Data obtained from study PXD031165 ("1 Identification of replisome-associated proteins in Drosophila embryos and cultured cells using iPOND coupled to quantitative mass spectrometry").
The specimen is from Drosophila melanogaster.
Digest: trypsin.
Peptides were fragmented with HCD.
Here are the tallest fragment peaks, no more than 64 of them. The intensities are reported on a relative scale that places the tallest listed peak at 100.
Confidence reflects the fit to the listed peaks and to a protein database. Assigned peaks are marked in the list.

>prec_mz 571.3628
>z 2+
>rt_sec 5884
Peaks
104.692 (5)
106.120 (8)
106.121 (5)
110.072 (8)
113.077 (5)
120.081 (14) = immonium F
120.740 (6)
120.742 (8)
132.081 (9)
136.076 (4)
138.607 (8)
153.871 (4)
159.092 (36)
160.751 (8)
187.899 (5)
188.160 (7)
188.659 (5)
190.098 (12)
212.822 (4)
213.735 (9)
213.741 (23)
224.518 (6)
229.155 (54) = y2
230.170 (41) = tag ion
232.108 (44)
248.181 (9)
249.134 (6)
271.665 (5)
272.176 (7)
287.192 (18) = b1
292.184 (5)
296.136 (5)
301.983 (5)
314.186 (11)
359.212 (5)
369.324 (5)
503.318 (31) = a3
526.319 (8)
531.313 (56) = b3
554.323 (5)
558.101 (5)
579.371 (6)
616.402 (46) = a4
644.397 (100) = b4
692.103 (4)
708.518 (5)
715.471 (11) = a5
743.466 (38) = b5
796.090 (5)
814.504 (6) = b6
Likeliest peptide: [TMT6plex]-GPFLVAVPL
Certainty: 98%
PTMs: a TMT 6/10/11-plex tag on the N-terminus
Molecular formula: C54[13C]4H93N10[15N]O12
Precursor mass error: +0.1 ppm
Explained intensity: 56%
Neutral mass: 1140.711 Da
Order not shown by the fragments: P2-F3, P8-L9